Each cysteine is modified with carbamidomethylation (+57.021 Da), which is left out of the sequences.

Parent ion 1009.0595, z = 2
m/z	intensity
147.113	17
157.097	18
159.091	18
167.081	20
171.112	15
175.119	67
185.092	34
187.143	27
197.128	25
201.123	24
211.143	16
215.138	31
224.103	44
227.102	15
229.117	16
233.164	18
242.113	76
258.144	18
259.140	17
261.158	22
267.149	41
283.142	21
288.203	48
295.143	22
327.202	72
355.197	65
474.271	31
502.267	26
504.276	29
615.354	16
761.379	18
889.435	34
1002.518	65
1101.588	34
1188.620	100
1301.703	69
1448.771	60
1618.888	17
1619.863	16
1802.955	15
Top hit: LTPSGLFLSVLQQESEIR
Confidence: 0.90
Mods: none; Chemical formula: C90H149N23O29; Calculated monoisotopic mass: 2016.0892 Da; Precursor mass error: +7.6 ppm; Bond coverage: 12 of 17; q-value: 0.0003; Stretches of unproven order: L1-T2, P3-S4, G5-L6, Q13-E14, S15-E16
Peak labels: internal PS-28 (157.097), internal PS-18 (167.081), internal GL (171.112), y1 (175.119), internal PS (185.092), a2 (187.143), b2-18 (197.128), internal LS (201.123), b2 (215.138), internal PSG-18 (224.103), internal LF-28 (233.164), internal PSG (242.113), internal SGL (258.144), internal LF (261.158), y2 (288.203), internal PSGL (355.197), internal PSGLF (502.267), y4 (504.276), y6 (761.379), y7 (889.435), y8 (1002.518), y9 (1101.588), y10 (1188.620), y11 (1301.703), y12 (1448.771), y14 (1618.888), y16 (1802.955)

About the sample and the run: The digesting enzyme was trypsin. The method of fragmentation was HCD.